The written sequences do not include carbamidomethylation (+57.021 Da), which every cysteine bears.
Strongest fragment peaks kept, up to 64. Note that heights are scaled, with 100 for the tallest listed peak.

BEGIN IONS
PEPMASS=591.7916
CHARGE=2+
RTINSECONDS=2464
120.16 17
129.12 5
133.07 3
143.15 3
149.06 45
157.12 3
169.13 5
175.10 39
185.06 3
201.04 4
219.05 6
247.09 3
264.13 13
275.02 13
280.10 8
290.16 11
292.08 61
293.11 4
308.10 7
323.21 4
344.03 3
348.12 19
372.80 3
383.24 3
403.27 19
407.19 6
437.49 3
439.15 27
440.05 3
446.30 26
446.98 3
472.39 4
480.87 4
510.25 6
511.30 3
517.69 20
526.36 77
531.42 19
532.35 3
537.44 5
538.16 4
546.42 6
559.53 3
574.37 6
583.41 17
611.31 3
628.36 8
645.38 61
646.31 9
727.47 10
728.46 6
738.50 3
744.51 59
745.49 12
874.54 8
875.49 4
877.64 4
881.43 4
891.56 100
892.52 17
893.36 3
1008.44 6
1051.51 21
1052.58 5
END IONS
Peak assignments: y1 +R at 175.10, y2 +D at 290.16, y3 +L at 403.27, y4 +K at 531.42, y5 +N at 645.38, y5²⁺ at 323.21, y6 +V at 744.51, y6²⁺ at 372.80, y7 +F at 891.56, y7²⁺ at 446.30, y8 +C at 1051.51, y8²⁺ at 526.36, b2 +MC at 292.08, b3 +F at 439.15, b4 +V at 538.16, b8 at 1008.44, y1-H2O at 157.12, y5-NH3 at 628.36, y6-NH3 at 727.47, y7-NH3 at 874.54, b2-NH3 at 275.02, a2 at 264.13, a4 at 510.25, imm F at 120.16, b3 iso1 at 440.05, y4 iso1 at 532.35, y5 iso1 at 646.31, y6 iso1 at 745.49, y7 iso1 at 892.52, y8 iso1 at 1052.58
Candidates, best first: {"MCFVNKLDR": "99%"}
Molecular formula: C50H83N15O14S2
Calculated mass: 1181.5685 Da
Precursor mass error: +0.1 ppm
Share of listed intensity explained: 75%
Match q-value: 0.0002
Measured neutral mass: 1181.569 Da

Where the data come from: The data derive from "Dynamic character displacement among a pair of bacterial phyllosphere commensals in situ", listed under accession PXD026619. Organisms in this study: Rhizobium sp. Leaf68 and Sphingomonas sp. Leaf257. The digestion used trypsin. Spectra from Orbitrap Fusion, fragmentation method HCD. Fragment masses are of low resolution, good to about 0.5 m/z.